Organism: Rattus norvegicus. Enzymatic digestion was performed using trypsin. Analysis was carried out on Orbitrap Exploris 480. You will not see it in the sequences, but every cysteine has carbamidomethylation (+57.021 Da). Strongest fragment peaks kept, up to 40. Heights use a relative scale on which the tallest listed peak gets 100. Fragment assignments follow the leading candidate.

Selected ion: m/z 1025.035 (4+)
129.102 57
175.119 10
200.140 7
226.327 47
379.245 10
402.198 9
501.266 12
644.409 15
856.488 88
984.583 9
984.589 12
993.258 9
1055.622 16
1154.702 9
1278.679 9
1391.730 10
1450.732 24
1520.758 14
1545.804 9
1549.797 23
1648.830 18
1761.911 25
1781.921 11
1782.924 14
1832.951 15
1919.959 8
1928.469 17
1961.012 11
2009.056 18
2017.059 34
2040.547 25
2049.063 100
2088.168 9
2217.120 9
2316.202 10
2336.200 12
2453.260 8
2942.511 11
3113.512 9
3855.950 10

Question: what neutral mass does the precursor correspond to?
(m/z − 1.00728) × 4 = 4096.111 Da.

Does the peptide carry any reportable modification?
Yes. Reportable: oxidation on M23.

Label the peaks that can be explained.
* 175.12 = y1 +R
* 644.41 = y6
* 856.49 = y8 +PD
* 984.58 = y9 +K
* 1055.62 = y10 +A
* 1545.80 = y14
* 1781.92 = y16 +HV
* 2009.06 = y18 +QV
* 2336.20 = y21 +AQQ
* 3855.95 = y33
* 1928.47 = y33^2
* 379.25 = b3 +KIH
* 1391.73 = b11
* 1520.76 = b12 +E
* 1648.83 = b13 +Q
* 1761.91 = b14 +L
* 1832.95 = b15 +A
* 1961.01 = b16 +Q
* 2217.12 = b18 +QQ
* 2316.20 = b19 +V
* 2453.26 = b20 +H
* 3113.51 = b26
* 1919.96 = y33-NH3^2
* 2049.06 = prec^2
* 200.14 = internal AK
* 1782.92 = y16 M+1

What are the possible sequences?
KIHEEEVRELQEQLAQQQVHVEM[+15.9949]DVAKPDLTAALR
Chance of being right: 99%
Alternatives: none

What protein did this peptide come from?
Glial fibrillary acidic protein (Gfap, P47819), residues 200 to 234.